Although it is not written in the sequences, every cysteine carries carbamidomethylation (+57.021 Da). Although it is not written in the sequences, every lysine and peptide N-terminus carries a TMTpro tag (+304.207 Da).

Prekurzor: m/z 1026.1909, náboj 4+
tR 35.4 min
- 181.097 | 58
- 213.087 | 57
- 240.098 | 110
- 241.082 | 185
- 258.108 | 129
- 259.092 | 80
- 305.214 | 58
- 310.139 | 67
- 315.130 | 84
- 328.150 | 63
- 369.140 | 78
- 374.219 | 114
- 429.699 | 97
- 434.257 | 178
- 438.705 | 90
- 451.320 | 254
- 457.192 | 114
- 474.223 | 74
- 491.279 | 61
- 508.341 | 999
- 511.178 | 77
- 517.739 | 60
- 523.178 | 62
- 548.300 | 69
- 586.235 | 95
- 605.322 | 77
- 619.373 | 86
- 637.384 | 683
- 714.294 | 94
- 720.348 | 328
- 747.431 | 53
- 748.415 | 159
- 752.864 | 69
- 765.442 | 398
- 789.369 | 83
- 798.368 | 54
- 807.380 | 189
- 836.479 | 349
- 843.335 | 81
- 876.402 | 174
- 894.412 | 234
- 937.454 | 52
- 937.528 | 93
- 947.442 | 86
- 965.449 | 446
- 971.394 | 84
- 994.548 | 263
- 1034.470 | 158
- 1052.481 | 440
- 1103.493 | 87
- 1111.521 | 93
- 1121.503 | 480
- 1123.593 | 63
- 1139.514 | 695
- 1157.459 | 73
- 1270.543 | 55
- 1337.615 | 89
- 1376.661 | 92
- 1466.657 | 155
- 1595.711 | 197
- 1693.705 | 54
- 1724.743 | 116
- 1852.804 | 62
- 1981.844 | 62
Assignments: y1 (451.320), y2 (508.341), y3 (637.384), y4 (765.442), y5 (836.479), y6 (937.528), y7 (994.548), y8 (1123.593), y13 (1693.705), b1 (434.257), b2 (491.279), b3 (548.300), b4 (605.322), b5 (720.348), b6 (807.380), b7 (894.412), b8 (965.449), b9 (1052.481), b10 (1139.514), b12 (1337.615), b13 (1466.657), b14 (1595.711), b15 (1724.743), b16 (1852.804), b17 (1981.844), y3-H2O (619.373), y4-H2O (747.431), y4-NH3 (748.415), y4-H2O²⁺ (374.219), y13-H3PO4²⁺ (798.368), b6-H2O (789.369), b7-H2O (876.402), b8-H2O (947.442), b9-H2O (1034.470), b10-H2O (1121.503), a8 (937.454), a10 (1111.521), int(EQ-H2O) (240.098), int(EE-H2O) (241.082), int(EQ) (258.108), int(EE) (259.092), int(PTE-H2O) (310.139), int(EQG) (315.130), int(PTE) (328.150), int(PTEE) (457.192), int(PTEEE) (586.235), int(PTEEEQ) (714.294), whole tag (305.214)
Top hit: EGGGDSSASSPTEEEQEQGEIGACS(ph)DEGTAQEGK
Match confidence: 99%
Modifications: phosphorylation on S25 | Chemical formula: C147[13C]14H256N41[15N]4O75PS | Theoretical neutral mass: 4100.7411 Da | From protein: MARCKS-related protein (MARCKSL1, P49006) | Protein positions: 111-144 | Observed mass: 4100.734 Da | Stretches of unproven order: P11-T12, Q18-I21, G22-D26

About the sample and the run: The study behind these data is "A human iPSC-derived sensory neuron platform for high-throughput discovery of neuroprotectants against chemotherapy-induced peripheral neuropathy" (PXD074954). This sample is of Homo sapiens origin. Experimental condition: run type: fraction series; extract: Fe-NTA phosphopeptide enrichment; fraction: 5. Peptides were generated by digestion with trypsin. The spectra come from Orbitrap Ascend, and fragmentation was by HCD.